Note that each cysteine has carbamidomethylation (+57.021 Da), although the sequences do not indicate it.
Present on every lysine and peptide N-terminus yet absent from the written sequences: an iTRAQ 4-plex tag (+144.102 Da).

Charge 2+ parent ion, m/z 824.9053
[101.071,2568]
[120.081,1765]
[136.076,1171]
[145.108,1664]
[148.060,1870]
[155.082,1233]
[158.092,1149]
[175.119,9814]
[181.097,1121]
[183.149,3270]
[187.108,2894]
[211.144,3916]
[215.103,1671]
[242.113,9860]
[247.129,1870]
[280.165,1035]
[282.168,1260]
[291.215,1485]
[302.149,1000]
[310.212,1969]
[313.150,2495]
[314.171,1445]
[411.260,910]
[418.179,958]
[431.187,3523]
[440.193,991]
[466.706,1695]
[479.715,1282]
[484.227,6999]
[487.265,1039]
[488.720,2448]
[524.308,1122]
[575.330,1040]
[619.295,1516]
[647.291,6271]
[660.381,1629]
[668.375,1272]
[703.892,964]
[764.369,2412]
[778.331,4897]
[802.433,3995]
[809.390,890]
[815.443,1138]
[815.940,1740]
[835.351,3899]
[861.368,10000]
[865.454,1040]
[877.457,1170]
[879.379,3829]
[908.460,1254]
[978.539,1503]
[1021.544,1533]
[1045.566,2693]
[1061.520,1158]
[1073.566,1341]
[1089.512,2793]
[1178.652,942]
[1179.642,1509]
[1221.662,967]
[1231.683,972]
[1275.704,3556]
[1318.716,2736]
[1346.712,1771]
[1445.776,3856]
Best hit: HSDYMTPLVVDVE
ID confidence: almost certain
Alternatives: none found
Calculated mass: 1647.7936 Da
Precursor mass error: +1.5 ppm
Explained intensity: 38%
Backbone bonds with an ion: 9 of 12
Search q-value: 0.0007
Protein: Ciliary microtubule associated protein 1A (Cimap1a, Q920N1)
Protein positions: 242-254
Species: Mus musculus
Neutral mass: 1647.796 Da
Ions assigned:
imm(Y) 136.076
cleaved tag 145.108
y1 148.060
y2 247.129
b1 282.168
internal PLV 310.212
internal VVD 314.171
internal TPLV 411.260
b6-H2O^2 431.187
b6^2 440.193
b7-H2O^2 479.715
b3 484.227
b7^2 488.720
internal PLVVD 524.308
a4 619.295
b4 647.291
b5 778.331
b6-H2O 861.368
b6 879.379
a8 1061.520
b8 1089.512

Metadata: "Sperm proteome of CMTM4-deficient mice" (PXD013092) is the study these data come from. Material from Mus musculus was analysed. Experimental condition: material: sperm; itraq mix: Cmtm4 knockout and wild type. Protease for the digest: trypsin. Acquired on Q Exactive.